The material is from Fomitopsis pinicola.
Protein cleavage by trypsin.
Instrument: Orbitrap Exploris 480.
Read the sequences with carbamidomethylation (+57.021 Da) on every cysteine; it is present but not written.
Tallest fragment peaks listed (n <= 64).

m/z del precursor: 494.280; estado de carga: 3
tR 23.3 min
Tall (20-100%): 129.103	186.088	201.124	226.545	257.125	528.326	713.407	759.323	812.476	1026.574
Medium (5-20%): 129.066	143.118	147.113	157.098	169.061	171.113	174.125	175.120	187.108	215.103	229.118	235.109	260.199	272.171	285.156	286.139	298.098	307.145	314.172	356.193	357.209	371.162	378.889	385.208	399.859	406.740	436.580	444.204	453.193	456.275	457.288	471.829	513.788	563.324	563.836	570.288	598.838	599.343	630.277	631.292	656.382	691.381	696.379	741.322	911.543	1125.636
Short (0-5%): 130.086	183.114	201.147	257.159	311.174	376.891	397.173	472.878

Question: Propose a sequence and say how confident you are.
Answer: VGQAVDVVGQAGKPR [0.99]

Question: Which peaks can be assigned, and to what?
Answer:
m/z 175.120: y1
m/z 272.171: y2
m/z 457.288: y4
m/z 528.326: y5
m/z 656.382: y6
m/z 713.407: y7
m/z 357.209: y7(2+)
m/z 812.476: y8
m/z 406.740: y8(2+)
m/z 911.543: y9
m/z 456.275: y9(2+)
m/z 1026.574: y10
m/z 513.788: y10(2+)
m/z 1125.636: y11
m/z 563.324: y11(2+)
m/z 598.838: y12(2+)
m/z 691.381: y14(2+)
m/z 157.098: b2
m/z 285.156: b3
m/z 356.193: b4
m/z 570.288: b6
m/z 696.379: y7-NH3
m/z 129.103: a2
m/z 257.159: a3
m/z 129.066: int AG
m/z 143.118: int AV-CO
m/z 171.113: int AV
m/z 186.088: int GQ
m/z 187.108: int VD-CO
m/z 215.103: int VD
m/z 257.125: int GQA
m/z 286.139: int AVD
m/z 314.172: int VDV
m/z 385.208: int AVDV
m/z 599.343: y12(2+)+i